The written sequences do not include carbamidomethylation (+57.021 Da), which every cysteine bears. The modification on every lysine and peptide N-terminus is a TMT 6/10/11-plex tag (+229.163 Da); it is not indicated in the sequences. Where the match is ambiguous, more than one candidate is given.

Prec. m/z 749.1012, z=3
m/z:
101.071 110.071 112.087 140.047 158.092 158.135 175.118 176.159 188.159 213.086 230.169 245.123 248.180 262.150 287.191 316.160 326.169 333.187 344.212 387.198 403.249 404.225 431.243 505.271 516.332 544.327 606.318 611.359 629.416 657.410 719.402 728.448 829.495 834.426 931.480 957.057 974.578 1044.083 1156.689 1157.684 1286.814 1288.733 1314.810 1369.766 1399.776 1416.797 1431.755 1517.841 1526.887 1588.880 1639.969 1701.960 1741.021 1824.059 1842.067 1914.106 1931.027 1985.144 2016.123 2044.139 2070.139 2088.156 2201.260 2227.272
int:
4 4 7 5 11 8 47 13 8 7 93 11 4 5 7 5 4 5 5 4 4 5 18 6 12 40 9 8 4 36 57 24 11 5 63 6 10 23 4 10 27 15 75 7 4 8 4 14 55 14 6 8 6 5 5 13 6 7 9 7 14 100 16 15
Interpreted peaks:
  101.071 Imm-Q
  112.087 Imm-R-17
  158.092 y1-17
  175.118 y1
  213.086 PD internal
  230.169 cleaved tag
  245.123 y2-17
  262.150 y2
  287.191 b1
  316.160 y3-17
  326.169 PDI internal
  333.187 y3
  344.212 b2
  387.198 y4-17
  403.249 a3
  404.225 y4
  431.243 b3
  505.271 y5
  516.332 a4
  544.327 b4
  606.318 y6
  629.416 a5
  657.410 b5
  719.402 y7
  728.448 b6
  829.495 b7
  834.426 y8
  931.480 y9
  957.057 b15(2+)
  1286.814 a9
  1288.733 y10
  1314.810 b9
  1399.776 y11-17
  1416.797 y11
  1517.841 y12
  1526.887 b11
  1588.880 y13
  1639.969 b12
  1701.960 y14
  1741.021 b13
  1824.059 b14-18
  1842.067 b14
Call: GGSIIATQKPDITTAASR (prob. 99%)
Elemental formula: C91[13C]8H171N25[15N]2O31 | Precursor mass error: -1.1 ppm | Matched intensity: 72% | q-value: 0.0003 | Protein: P-type domain-containing protein (NEMVEDRAFT_v1g165897, A7S392) | Neutral mass: 2244.282 Da

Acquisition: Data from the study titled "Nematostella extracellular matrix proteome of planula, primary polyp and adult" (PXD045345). This one is from Nematostella vectensis. Recorded for this sample: material: decellularized mesoglea (extracellular matrix). Digested with trypsin. Mass spectrometer used: Q Exactive.